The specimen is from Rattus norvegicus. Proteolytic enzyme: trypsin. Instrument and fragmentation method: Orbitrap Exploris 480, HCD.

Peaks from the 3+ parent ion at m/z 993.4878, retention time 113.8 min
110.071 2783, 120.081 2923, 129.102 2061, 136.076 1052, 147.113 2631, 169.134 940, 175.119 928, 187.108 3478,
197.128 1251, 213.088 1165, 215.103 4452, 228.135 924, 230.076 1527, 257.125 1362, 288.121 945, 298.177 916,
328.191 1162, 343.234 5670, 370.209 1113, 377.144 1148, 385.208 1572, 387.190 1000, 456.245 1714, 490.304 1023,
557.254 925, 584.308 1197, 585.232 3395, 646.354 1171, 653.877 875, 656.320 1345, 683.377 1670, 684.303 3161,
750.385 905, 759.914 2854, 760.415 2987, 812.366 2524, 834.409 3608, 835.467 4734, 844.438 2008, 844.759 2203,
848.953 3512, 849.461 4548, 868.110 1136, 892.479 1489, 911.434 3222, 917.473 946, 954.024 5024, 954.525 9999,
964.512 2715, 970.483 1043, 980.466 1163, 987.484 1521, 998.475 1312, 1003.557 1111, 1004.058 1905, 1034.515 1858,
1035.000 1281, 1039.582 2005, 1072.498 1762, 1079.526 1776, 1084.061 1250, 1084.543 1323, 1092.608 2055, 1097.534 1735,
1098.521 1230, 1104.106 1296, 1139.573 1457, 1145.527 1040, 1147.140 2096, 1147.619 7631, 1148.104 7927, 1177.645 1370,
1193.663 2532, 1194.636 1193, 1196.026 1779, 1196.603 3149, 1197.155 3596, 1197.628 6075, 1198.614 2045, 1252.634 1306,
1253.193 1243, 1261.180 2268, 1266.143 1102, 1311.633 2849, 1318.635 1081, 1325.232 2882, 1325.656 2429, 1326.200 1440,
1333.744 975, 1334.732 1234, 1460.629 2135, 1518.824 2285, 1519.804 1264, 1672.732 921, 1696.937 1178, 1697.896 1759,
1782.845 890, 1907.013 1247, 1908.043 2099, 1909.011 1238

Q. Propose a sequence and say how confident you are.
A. {"DNFAHVQVSVVDC[Methylthio]PDLTKEPFTFPVK": "very high"}

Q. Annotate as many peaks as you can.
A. 147.11 y1 | 343.23 y3 | 490.30 y4 | 835.47 y7 | 964.51 y8 | 1092.61 y9 | 1193.66 y10 | 653.88 y11++ | 1518.82 y13 | 759.91 y13++ | 834.41 y14++ | 1782.85 y15 | 1034.52 y18++ | 1084.06 y19++ | 1197.63 y21++ | 1266.14 y22++ | 868.11 y23+++ | 230.08 b2 | 377.14 b3 | 585.23 b5 | 684.30 b6 | 812.37 b7 | 911.43 b8 | 998.48 b9 | 1097.53 b10 | 1196.60 b11 | 1311.63 b12 | 656.32 b12++ | 1460.63 b13 | 1672.73 b15 | 1072.50 b19++ | 1318.64 b23++ | 129.10 y1-H2O | 1139.57 y20-NH3++ | 980.47 b9-H2O | 1079.53 b10-H2O | 987.48 p-H2O+++ | 456.25 TKEP internal | 110.07 immonium H | 120.08 immonium F | 760.42 y13++ isotope